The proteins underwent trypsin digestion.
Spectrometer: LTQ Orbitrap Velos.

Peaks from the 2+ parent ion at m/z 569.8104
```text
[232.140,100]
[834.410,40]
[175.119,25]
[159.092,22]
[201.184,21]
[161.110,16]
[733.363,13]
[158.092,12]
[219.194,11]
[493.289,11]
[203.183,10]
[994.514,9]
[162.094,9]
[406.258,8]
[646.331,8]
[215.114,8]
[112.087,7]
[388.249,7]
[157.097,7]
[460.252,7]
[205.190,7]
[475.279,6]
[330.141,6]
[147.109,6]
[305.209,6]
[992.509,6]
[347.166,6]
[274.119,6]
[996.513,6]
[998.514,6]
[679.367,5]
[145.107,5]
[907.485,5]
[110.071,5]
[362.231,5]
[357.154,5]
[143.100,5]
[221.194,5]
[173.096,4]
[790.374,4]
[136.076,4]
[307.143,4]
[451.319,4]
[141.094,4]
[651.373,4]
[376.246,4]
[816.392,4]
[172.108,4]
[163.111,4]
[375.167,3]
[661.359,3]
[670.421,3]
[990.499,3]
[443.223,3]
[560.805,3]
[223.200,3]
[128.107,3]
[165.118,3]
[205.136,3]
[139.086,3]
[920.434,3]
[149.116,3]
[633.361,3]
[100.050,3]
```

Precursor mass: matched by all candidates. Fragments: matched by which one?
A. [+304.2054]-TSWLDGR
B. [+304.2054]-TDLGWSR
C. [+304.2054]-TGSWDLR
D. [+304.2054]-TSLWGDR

Option A.

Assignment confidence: high
Peak assignments:
imm R-NH3	112.087
y1-NH3	158.092
imm W	159.092
y1	175.119
y2-NH3	215.114
y2	232.140
internal-SW	274.119
y3-NH3	330.141
y3	347.166
b1	406.258
y4-NH3	443.223
y4	460.252
b2-H2O	475.279
b2	493.289
p-H2O++	560.805
y5	646.331
a3	651.373
b3-H2O	661.359
b3	679.367
y6	733.363
b5	907.485